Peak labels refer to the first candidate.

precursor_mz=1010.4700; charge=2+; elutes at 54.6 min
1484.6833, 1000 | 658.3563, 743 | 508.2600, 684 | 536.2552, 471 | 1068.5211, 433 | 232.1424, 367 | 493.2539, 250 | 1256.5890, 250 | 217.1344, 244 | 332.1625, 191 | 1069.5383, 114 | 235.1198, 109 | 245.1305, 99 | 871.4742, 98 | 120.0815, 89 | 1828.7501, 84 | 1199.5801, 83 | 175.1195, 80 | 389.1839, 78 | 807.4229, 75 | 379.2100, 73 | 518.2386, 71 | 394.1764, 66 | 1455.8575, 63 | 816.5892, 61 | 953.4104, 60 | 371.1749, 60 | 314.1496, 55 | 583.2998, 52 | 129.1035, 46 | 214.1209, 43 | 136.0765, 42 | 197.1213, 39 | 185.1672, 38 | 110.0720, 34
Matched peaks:
120.0815: imm. F
175.1195: y1
214.1209: NV internal
217.1344: a2
232.1424: y2
245.1305: b2
314.1496: b3-18
332.1625: b3
371.1749: b4-18
379.2100: y3
389.1839: b4
493.2539: y4
508.2600: a5
518.2386: b5-18
536.2552: b5
807.4229: y7
1068.5211: y10
1199.5801: y11
1256.5890: y12
1484.6833: y14
Peptide matches:
- PFSGFPMGMGGFTNVNFGR [0.99]
PTMs: none; Molecular formula: C92H130N24O24S2; Error: +6.1 ppm; From protein: DnaJ homolog subfamily B member 1 (DNAJB1, P25685); Species: Homo sapiens

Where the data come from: Source organism: Homo sapiens. The spectra were recorded with HCD fragmentation.